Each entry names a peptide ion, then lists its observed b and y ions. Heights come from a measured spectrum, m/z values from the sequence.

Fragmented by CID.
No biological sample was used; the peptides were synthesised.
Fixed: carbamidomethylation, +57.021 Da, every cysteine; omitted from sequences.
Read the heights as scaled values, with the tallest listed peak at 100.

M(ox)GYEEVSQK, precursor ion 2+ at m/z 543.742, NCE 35
#1 719.357/100 (y6)
#2 362.203/67 (y3)
#3 368.127/44 (b3)
#4 590.314/39 (y5)
#5 461.272/30 (y4)
#6 882.420/28 (y7)
#7 725.281/21 (b6)
#8 205.064/15 (b2)
#9 497.170/15 (b4)
#10 939.442/15 (y8)
#11 940.372/13 (b8)
#12 626.213/11 (b5)
#13 231.140/5 (y4²⁺)
#14 441.714/5 (y7²⁺)
#15 275.171/3 (y2)
#16 812.313/3 (b7)

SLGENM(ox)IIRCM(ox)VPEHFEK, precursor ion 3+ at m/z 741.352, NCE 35
#1 1011.466/100 (y16²⁺)
#2 674.810/72 (y10²⁺)
#3 786.378/30 (y6)
#4 731.352/29 (y11²⁺)
#5 918.434/25 (y14²⁺)
#6 718.838/23 (b12²⁺)
#7 787.895/15 (y12²⁺)
#8 669.304/10 (b11²⁺)
#9 861.412/10 (y13²⁺)
#10 1038.471/10 (b17²⁺)
#11 560.283/6 (y4)
#12 982.955/6 (y15²⁺)
#13 874.434/5 (b8)
#14 900.416/5 (b15²⁺)
#15 648.266/4 (b6)
#16 973.950/4 (b16²⁺)
#17 393.693/3 (y6²⁺)
#18 515.771/3 (b9²⁺)
#19 595.786/3 (b10²⁺)
#20 689.325/3 (y5)
#21 885.446/3 (y7)
#22 387.187/2 (b4)
#23 423.224/2 (y3)
#24 596.760/2 (y9²⁺)
#25 761.350/2 (b7)
#26 767.365/2 (b13²⁺)
#27 1032.482/2 (y8)
#28 1192.513/2 (y9)
#29 258.145/1 (b3)
#30 516.745/1 (y8²⁺)
#31 1030.535/1 (b9)
#32 1068.008/1 (y17²⁺)

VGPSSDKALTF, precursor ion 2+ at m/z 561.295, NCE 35
#1 483.251/100 (y9²⁺)
#2 543.241/34 (b6)
#3 855.457/34 (b9)
#4 478.756/26 (b10²⁺)
#5 267.134/15 (y2)
#6 511.761/14 (y10²⁺)
#7 956.505/14 (b10)
#8 428.214/12 (b5)
#9 781.409/6 (y7)
#10 694.377/4 (y6)
#11 166.086/3 (y1)
#12 336.172/3 (b7²⁺)
#13 391.208/3 (y7²⁺)
#14 451.255/3 (y4)
#15 579.350/3 (y5)
#16 671.336/3 (b7)
#17 742.373/3 (b8)
#18 341.182/2 (b4)
#19 868.441/2 (y8)
#20 965.494/2 (y9)
#21 1022.515/2 (y10)

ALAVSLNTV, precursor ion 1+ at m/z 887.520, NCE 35
#1 770.441/100 (b8)
#2 555.350/44 (b6)
#3 669.393/33 (b7)
#4 533.293/23 (y5)
#5 632.361/19 (y6)
#6 703.398/13 (y7)
#7 442.266/12 (b5)
#8 355.234/4 (b4)
#9 446.261/4 (y4)
#10 333.177/2 (y3)
#11 256.166/1 (b3)
#12 816.483/1 (y8)